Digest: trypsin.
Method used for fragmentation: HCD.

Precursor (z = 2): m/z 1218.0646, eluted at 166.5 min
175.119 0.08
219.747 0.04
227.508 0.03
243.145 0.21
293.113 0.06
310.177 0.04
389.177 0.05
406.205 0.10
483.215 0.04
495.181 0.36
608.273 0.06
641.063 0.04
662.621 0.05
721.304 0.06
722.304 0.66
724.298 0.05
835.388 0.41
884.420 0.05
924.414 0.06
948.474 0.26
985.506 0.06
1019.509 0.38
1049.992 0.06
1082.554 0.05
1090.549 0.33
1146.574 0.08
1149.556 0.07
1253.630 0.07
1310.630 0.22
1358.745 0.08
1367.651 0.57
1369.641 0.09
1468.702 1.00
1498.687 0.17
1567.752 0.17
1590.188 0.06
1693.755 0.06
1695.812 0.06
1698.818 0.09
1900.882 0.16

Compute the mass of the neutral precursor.
Subtract 1.00728 from the m/z and multiply the result by 2: 2434.115 Da.

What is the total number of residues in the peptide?
The peptide has 21 residues.

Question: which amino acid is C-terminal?
R (arginine).

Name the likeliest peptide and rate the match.
[Carbamyl]-AKYESDMVTGGYAALINLC[Carbamidomethyl]C[Carbamidomethyl]R
Posterior probability: 99%

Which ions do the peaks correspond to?
175.119 y1; 495.181 y3; 608.273 y4; 722.304 y5; 835.388 y6; 948.474 y7; 1019.509 y8; 1090.549 y9; 1253.630 y10; 1310.630 y11; 1367.651 y12; 1468.702 y13; 1567.752 y14; 1698.818 y15; 1900.882 y17; 243.145 b2; 406.205 b3; 389.177 b3-NH3; 1695.812 b16-H2O; 293.113 int(YE)

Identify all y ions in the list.
y1, y3, y4, y5, y6, y7, y8, y9, y10, y11, y12, y13, y14, y15 and y17.

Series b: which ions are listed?
b2 and b3.

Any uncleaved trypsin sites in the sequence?
Yes, 1: after K2.

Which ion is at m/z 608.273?
The peak at m/z 608.273 belongs to y4, i.e. the last 4 residues (LCCR), charge 1+.